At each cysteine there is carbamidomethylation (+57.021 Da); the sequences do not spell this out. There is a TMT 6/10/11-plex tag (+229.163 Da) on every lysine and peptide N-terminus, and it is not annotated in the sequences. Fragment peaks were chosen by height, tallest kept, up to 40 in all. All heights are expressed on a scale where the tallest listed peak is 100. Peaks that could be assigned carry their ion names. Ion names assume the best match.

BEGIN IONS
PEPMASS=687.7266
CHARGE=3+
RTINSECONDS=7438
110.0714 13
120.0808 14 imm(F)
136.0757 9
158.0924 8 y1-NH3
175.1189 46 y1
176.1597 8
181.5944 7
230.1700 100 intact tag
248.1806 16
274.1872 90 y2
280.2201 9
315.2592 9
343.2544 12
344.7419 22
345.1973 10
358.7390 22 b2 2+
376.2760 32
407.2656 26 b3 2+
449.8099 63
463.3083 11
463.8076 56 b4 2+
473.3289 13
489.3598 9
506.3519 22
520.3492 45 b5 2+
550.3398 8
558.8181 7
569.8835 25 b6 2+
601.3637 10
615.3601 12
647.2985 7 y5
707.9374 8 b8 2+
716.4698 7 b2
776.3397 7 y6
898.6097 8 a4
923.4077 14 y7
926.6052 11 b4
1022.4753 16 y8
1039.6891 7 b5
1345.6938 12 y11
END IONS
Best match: KEPLIVFEEEDVR
Estimated probability: 0.99
PTMs: only the fixed ones
Calculated mass: 2060.1560 Da
Error: +1.0 ppm
Cleavages seen: 9 of 12
Neutral mass: 2060.158 Da
Stretches of unproven order: K1-E2, E9-D11

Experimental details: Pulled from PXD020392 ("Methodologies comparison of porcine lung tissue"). Material from Sus scrofa domesticus was analysed. Sample details: material: lung tissue; tmt mix: control and hydrogen sulfide inhalation lung samples; fraction: fraction 4. Digestion enzyme: trypsin. Peptides were fragmented with HCD and the spectra were recorded on Orbitrap Fusion Lumos.